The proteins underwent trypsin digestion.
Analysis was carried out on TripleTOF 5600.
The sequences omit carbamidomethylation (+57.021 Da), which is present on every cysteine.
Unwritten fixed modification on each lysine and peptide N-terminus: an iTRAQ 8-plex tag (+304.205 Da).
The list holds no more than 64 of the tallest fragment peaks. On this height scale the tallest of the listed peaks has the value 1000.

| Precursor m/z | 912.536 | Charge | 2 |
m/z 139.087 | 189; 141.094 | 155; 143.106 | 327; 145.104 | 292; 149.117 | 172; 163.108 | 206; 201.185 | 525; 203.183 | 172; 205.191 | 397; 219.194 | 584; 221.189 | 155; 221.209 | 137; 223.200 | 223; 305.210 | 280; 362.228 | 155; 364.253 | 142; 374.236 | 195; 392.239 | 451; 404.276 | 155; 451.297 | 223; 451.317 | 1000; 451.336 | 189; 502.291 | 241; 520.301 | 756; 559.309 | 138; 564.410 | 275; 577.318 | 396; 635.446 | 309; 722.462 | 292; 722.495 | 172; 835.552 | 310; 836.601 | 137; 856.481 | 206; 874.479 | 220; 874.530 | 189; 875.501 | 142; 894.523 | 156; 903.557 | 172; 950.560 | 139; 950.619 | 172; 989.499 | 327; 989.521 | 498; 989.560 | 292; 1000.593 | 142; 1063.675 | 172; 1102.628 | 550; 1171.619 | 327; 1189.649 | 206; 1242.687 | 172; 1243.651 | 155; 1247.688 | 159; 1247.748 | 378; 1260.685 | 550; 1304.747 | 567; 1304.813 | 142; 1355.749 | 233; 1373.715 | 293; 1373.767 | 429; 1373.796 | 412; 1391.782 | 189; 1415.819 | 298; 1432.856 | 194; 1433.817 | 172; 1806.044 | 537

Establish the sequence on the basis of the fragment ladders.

The precursor at m/z 912.536 with charge 2+ has a neutral mass of 1823.057 Da.

Reading the y ions from the C-terminus, with water plus a proton (19.018) as the start:
y1 451.317: +432.299 = K(+304.21)
y2 564.410: +113.093 = L/I
y3 635.446: +71.036 = A
y4 722.462: +87.016 = S
y5 835.552: +113.090 = L/I
y7 1063.675: +228.123 = perhaps D + L/I, or E + V (order unknown)
y9 1247.748: +184.073 = perhaps P + S (order unknown)
Step from the final y ion to the whole peptide (MH+): 576.32 = a stretch of undetermined residues

Stepping through the b ions from the N-terminus, beginning from a proton (1.007):
b1 392.239: +391.232 = S with the terminal +304.21
b2 520.301: +128.062 = Q
b3 577.318: +57.017 = G
b ion 874.479: +297.161 = a stretch of undetermined residues
b ion 989.521: +115.042 = D
b ion 1189.649: +200.128 = perhaps L/I + S, or T + V (order unknown)
b ion 1260.685: +71.036 = A
b ion 1373.767: +113.082 = L/I
Interval from the last b ion to the full peptide (MH+ less H2O): 432.29 = K(+304.21)

b 874.479 plus y 1063.675 differs from the neutral mass plus two protons by 113.08 = L/I

These steps get as far as SQG[gap 184.073]LDLSALK, leaving the gaps open. L stands for leucine or isoleucine, which have the same mass.

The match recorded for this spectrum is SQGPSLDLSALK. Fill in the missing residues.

PS weighs 184.085, for the gap of 184.073.
Whole peptide: calculated 1823.061 Da, measured 1823.057.

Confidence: 99%
Identified fragments: y1 451.317, b2 520.301, y10 1304.747, b10 1260.685, b7 989.521, b1 392.239, b11 1373.767, b3 577.318, y9 1247.748, b9-H2O 1171.619, y5 835.552, y3 635.446, y11-NH3 1415.819, y4 722.462, cleaved tag 305.210, y2 564.410, b2-H2O 502.291, b11-H2O 1355.749, b6 874.479, b6-H2O 856.481, b9 1189.649, y11 1432.856, y7 1063.675, b10-H2O 1242.687, b10-NH3 1243.651, a1 364.253, b3-H2O 559.309